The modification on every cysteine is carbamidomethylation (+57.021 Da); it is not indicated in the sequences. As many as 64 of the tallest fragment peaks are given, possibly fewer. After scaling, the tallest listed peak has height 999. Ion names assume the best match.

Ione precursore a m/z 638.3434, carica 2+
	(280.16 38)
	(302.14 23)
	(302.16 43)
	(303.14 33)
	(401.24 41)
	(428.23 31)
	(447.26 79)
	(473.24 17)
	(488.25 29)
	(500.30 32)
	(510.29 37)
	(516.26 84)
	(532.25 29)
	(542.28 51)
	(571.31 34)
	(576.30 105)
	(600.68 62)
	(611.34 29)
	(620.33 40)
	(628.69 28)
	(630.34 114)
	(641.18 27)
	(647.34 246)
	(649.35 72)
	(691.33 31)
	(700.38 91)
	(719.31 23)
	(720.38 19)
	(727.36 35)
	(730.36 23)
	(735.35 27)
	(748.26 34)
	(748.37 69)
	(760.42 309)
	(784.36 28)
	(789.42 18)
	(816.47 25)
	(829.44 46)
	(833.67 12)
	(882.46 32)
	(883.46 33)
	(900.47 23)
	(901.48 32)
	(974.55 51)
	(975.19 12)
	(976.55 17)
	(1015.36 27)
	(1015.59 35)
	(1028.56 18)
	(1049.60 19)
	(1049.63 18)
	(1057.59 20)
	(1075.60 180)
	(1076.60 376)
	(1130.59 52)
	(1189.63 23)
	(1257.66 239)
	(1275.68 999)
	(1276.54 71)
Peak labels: y4 447.26; y5 +E 576.30; y6 +A 647.34; y7 +L 760.42; y8 +K(+86.04) 974.55; y9 +T 1075.60; b3 +AET 302.14; b4 +K(+86.04) 516.26; b6 +LA 700.38; b7 +E 829.44; b8 +A 900.47; y9-H2O 1057.59; b5-H2O 611.34; b8-H2O 882.46; b8-NH3 883.46; prec 1275.68
Putative peptide: AETK(+86.04)LAEAQTK - strong, 90%
Modified residues: hydroxyisobutyrylation on K4; Molecular formula: C54H94N14O21; Monoisotopic mass: 1274.6718 Da; Intensity explained: 54%; Bond coverage: 7 of 10; Taxon: Mus musculus; Order taken from the database: A1-E2, Q9-K11

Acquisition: The material is from Mus musculus. Sample details: material: kidney. Proteins were subjected to digestion with trypsin. The data come from timsTOF Pro. These are deconvoluted peaks, so an ion of higher charge, the precursor included, can appear at its 1+ m/z.